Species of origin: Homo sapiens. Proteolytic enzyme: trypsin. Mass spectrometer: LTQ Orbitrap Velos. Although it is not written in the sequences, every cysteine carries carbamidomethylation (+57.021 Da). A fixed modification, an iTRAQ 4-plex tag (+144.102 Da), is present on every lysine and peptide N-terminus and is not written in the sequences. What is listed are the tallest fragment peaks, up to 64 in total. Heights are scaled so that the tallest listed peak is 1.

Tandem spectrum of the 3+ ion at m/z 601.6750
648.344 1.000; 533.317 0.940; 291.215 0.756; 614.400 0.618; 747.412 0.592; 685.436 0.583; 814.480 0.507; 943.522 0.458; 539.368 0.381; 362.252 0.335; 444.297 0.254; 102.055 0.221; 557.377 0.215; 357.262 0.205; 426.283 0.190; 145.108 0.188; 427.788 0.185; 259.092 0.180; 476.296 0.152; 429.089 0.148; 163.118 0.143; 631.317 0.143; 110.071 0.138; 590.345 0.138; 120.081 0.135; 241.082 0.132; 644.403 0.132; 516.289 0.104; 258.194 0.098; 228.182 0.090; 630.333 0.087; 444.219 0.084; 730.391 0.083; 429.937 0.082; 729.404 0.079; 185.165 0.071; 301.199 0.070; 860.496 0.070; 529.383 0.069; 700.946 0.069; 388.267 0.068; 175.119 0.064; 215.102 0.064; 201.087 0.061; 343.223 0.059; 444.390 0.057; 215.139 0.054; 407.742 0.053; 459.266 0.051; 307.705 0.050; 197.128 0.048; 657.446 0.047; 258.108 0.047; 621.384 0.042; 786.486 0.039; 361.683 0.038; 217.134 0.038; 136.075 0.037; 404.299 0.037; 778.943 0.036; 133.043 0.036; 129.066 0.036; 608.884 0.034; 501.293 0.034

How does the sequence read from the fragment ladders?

Charge 3+ and m/z 601.6750 put the neutral mass of the precursor at 1802.003 Da.

The y series goes from the C-terminus, and its starting value is water plus a proton (19.018):
y1 291.215: +272.197 = K(+144.10)
y2 362.252: +71.037 = A
y3 476.296: +114.044 = N
y4 533.317: +57.021 = G
y5 648.344: +115.027 = D
y6 747.412: +99.068 = V
y7 860.496: +113.084 = L/I
Delta (MH+ - last y): 942.51 = a gap, not read here

b series, N-terminal residue first, counted from a proton (1.007):
b1 258.194: +257.187 = L/I with the terminal +144.10
b2 357.262: +99.068 = V
b3 444.297: +87.035 = S
b4 557.377: +113.080 = L/I
b5 614.400: +57.023 = G
b6 685.436: +71.036 = A
b7 814.480: +129.044 = E
b8 943.522: +129.042 = E

The peptide LVSIGAEEIVDGNAK is the match, with a theoretical mass of 1802.003 Da. These steps cannot tell L from I.

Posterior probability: 0.99
What each peak is: 648.344 = y5, 533.317 = y4, 291.215 = y1, 614.400 = b5, 747.412 = y6, 685.436 = b6, 814.480 = b7, 943.522 = b8, 539.368 = b4-H2O, 362.252 = y2, 444.297 = b3, 102.055 = imm E, 557.377 = b4, 357.262 = b2, 426.283 = b3-H2O, 145.108 = tag ion, 259.092 = internal-EE, 476.296 = y3, 631.317 = y5-NH3, 241.082 = internal-EE-H2O, 516.289 = y4-NH3, 258.194 = b1, 630.333 = y5-H2O, 730.391 = y6-NH3, 729.404 = y6-H2O, 860.496 = y7, 529.383 = a4, 215.102 = internal-VD, 201.087 = internal-AE, 459.266 = y3-NH3, 657.446 = a6, 258.108 = internal-GAE, 786.486 = a7, 129.066 = internal-GA